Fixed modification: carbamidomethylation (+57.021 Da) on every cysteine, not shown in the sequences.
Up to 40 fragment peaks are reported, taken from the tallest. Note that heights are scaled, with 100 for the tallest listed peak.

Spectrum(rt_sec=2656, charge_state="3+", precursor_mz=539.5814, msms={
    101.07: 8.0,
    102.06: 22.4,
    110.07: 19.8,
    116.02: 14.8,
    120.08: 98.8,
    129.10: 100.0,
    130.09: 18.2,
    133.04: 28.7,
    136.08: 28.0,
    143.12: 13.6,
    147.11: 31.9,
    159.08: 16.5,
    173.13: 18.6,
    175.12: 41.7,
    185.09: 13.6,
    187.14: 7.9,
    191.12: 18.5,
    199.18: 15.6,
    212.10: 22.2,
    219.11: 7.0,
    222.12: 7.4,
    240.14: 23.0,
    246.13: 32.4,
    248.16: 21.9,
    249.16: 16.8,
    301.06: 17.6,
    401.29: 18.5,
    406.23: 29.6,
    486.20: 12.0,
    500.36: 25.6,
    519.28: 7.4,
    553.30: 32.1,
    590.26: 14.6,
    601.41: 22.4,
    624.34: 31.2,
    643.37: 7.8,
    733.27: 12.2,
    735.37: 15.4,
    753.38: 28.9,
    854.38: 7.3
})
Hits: {"EKMDSCIEAFGTTK": 0.90}
Modifications: only the fixed ones
Calculated monoisotopic mass: 1615.7222 Da
Backbone bonds with an ion: 6 of 13
From protein: DNA-directed RNA polymerase I subunit RPA49 (POLR1E, Q9GZS1)
Protein positions: 133-146
Organism: Homo sapiens
Measured neutral mass: 1615.722 Da
Order not fixed by the main ion series: E1-I7, G11-T12
Marked peaks:
102.06 → a1
120.08 → immonium F
129.10 → y1-H2O
130.09 → y1-NH3
133.04 → immonium C(cam)
147.11 → y1
159.08 → int. GT
191.12 → int. AF-CO
219.11 → int. AF
240.14 → b2-H2O
248.16 → y2
406.23 → y4
486.20 → b4-H2O
553.30 → y5
624.34 → y6
733.27 → b6-H2O
735.37 → y7-H2O
753.38 → y7

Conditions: Sample species: Homo sapiens. Conditions of this sample: strain: HUVEC (primary human umbilical vein endothelial cells); material: endothelial cells; treatment: interleukin 1-beta; extract: nuclear protein fraction; method: label-free DDA, Q Exactive. The peptides come from proteins digested with trypsin. Peptides were fragmented with HCD.